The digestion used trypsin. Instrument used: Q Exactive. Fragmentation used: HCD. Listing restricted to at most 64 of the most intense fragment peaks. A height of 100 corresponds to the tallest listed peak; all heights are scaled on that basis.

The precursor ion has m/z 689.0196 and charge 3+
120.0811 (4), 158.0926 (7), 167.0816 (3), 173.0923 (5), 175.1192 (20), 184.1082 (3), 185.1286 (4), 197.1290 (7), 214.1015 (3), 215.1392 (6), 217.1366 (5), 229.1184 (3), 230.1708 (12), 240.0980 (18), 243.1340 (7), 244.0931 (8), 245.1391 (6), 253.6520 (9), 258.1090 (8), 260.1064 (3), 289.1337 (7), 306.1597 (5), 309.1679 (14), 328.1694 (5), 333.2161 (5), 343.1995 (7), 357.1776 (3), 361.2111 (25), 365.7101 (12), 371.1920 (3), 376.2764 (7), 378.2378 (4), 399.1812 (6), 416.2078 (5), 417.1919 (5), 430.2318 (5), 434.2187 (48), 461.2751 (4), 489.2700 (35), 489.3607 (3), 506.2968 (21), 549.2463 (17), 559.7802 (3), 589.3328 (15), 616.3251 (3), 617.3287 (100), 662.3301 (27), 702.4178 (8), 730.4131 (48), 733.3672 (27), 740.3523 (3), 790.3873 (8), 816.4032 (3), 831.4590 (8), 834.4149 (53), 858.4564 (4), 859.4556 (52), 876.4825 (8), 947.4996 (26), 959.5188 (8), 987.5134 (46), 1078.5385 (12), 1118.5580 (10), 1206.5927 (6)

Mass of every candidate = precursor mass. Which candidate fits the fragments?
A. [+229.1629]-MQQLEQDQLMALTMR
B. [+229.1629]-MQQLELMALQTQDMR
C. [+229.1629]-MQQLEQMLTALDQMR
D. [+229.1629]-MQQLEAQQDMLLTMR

Choice C, [+229.1629]-MQQLEQMLTALDQMR. The b and y ion matches total 10 for A, 9 for B, 17 for C and 8 for D.

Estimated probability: 0.99
Peak assignments: y(1) 175.1192; y(2) 306.1597; y(3) 434.2187; y(4) 549.2463; y(5) 662.3301; y(6) 733.3672; y(7) 834.4149; y(8) 947.4996; y(9) 1078.5385; y(10) 1206.5927; b(1) 361.2111; b(2) 489.2700; b(3) 617.3287; b(4) 730.4131; b(5) 859.4556; b(6) 987.5134; b(7) 1118.5580; y(1)-17 158.0926; y(2)-17 289.1337; y(3)-18 416.2078; y(3)-17 417.1919; y(7)-18 816.4032; a(1) 333.2161; a(2) 461.2751; a(3) 589.3328; a(4) 702.4178; a(5) 831.4590; a(6) 959.5188; int. TA 173.0923; int. AL 185.1286; int. LT-18 197.1290; int. LT 215.1392; int. LD 229.1184; int. EQ-18 240.0980; int. LE 243.1340; int. DQ 244.0931; int. EQ 258.1090; int. QM 260.1064; int. LDQ 357.1776; int. QLE 371.1920; intact tag 230.1708